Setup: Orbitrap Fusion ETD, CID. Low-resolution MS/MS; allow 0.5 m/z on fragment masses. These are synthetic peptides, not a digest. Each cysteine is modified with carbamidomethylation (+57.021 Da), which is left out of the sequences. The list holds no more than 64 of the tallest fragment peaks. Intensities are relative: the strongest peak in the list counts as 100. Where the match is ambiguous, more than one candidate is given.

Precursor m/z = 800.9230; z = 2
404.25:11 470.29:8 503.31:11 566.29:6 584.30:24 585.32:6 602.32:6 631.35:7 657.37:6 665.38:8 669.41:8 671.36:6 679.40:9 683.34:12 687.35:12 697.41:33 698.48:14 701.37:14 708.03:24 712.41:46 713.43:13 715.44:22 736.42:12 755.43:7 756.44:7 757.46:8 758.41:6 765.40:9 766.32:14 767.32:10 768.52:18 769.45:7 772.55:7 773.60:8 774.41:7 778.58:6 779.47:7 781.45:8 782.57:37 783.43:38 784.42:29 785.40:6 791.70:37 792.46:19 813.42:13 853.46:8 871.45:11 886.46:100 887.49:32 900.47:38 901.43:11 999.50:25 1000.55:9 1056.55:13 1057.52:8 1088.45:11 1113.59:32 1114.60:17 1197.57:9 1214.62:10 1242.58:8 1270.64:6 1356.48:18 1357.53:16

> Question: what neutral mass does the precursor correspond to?
Take the m/z, subtract 1.00728, multiply what remains by 2, and you get 1599.831 Da.

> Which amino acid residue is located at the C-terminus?
Arginine, i.e. R.

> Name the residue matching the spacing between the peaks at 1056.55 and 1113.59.
The residue mass of glycine (G) is 57.02, which matches the gap of 57.04.

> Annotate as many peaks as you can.
| m/z | ion |
|---|---|
| 404.25 | y4 |
| 503.31 | y5 |
| 631.35 | y6 |
| 886.46 | y9 |
| 999.50 | y10 |
| 1056.55 | y11 |
| 1113.59 | y12 |
| 1242.58 | y13 |
| 657.37 | y14 2+ |
| 708.03 | y15 2+ |
| 757.46 | y16 2+ |
| 602.32 | b7 |
| 715.44 | b8 |
| 1197.57 | b13 |
| 781.45 | y8-H2O |
| 470.29 | b5-H2O |
| 584.30 | b7-H2O |
| 697.41 | b8-H2O |
| 687.35 | a8 |
| 871.45 | a10 |
| 1270.64 | a14 |
| 791.70 | p-H2O 2+ |
| 585.32 | b7-H2O 13C |
| 698.48 | b8-H2O 13C |
| 887.49 | y9 13C |
| 1000.55 | y10 13C |
| 1057.52 | y11 13C |
| 1114.60 | y12 13C |

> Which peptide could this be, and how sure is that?
1. SVTAEGGLSPAQVTGAR (99%)

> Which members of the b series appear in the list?
b7, b8 and b13.